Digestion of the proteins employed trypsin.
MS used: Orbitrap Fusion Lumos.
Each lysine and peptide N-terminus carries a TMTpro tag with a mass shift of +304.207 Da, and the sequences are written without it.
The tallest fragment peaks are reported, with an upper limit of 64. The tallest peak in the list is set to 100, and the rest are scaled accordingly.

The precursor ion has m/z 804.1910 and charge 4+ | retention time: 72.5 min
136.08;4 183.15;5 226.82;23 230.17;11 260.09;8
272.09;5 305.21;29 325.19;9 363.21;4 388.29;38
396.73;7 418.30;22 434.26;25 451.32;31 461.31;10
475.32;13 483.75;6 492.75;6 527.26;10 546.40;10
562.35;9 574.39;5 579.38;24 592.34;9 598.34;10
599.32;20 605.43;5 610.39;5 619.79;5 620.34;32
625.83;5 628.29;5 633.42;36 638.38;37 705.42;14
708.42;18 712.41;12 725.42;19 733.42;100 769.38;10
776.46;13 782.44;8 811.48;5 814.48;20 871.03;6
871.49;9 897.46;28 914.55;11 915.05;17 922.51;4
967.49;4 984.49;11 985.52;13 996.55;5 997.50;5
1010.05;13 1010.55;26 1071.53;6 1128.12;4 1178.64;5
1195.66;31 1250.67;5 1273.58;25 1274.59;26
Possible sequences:
1. IGYSGDSSSDISLKPLNYEQK (confidence 99%)
PTMs: only the fixed ones
Molecular formula: C124[13C]21H232N28[15N]6O46
Calculated monoisotopic mass: 3212.7387 Da
Mass error: -1.2 ppm
Intensity explained: 54%
Bond coverage: 17 of 20
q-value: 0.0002
Measured neutral mass: 3212.735 Da
Peak labels: 136.08: imm. Y | 260.09: internal SGD | 305.21: cleaved tag | 325.19: internal PLN | 418.30: b1 | 451.32: y1 | 475.32: b2 | 562.35: y2-17 | 579.38: y2 | 598.34: y7(2+) | 610.39: a3 | 633.42: internal SLK | 638.38: b3 | 708.42: y3 | 725.42: b4 | 782.44: b5 | 814.48: y8(2+) | 871.03: y9(2+) | 871.49: y4 | 897.46: b6 | 914.55: y10(2+) | 915.05: y10(2+) isotope | 984.49: b7 | 1010.05: b14(2+) | 1010.55: b14(2+) isotope | 1071.53: b8 | 1178.64: y7-17 | 1195.66: y7 | 1273.58: b10 | 1274.59: b10 isotope